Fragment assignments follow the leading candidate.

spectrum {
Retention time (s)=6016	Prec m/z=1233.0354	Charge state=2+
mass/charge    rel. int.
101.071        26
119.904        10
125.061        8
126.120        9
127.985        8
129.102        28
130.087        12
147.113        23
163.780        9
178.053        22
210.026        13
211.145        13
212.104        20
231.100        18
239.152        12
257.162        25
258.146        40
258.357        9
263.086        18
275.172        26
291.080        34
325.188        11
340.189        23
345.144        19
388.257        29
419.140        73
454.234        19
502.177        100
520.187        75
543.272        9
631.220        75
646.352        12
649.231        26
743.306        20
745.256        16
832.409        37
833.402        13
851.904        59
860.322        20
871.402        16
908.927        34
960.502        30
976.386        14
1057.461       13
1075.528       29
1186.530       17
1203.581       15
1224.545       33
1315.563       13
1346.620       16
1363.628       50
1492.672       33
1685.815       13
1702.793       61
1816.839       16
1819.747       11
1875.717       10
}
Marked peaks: 101.071 [imm(Q)] | 129.102 [y1-H2O] | 130.087 [y1-NH3] | 147.113 [y1] | 211.145 [int. PL] | 212.104 [int. NP] | 231.100 [int. TE] | 257.162 [y2-H2O] | 258.146 [y2-NH3] | 263.086 [a2] | 275.172 [y2] | 291.080 [b2] | 325.188 [int. NPL] | 340.189 [int. PLE] | 345.144 [int. TEN] | 388.257 [y3] | 419.140 [b3] | 454.234 [int. ENPL] | 502.177 [b4-H2O] | 520.187 [b4] | 631.220 [b5-H2O] | 646.352 [y5] | 649.231 [b5] | 743.306 [int. PLEC[Carbamidomethyl]QD] | 745.256 [b6-H2O] | 832.409 [y7] | 851.904 [y14^2+] | 860.322 [b7] | 908.927 [y15^2+] | 960.502 [y8] | 1075.528 [y9] | 1203.581 [y10] | 1363.628 [y11] | 1492.672 [y12] | 1702.793 [y14] | 1816.839 [y15] | 1819.747 [b15]
Best candidate: C[Pyro-carbamidomethyl]FQTENPLEC[Carbamidomethyl]QDKGEEELQK 0.75
Precursor neutral mass: 2464.056 Da

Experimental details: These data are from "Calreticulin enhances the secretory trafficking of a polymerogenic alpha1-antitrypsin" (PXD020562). Sampled organism(s): Homo sapiens. Experimental condition: strain: Huh7.5; material: hepatoma cells; treatment: transfected with eYFP-ATZ; extract: GFP-Trap pull-down of eYFP-ATZ. The digesting enzyme was trypsin. The fragmentation method was HCD.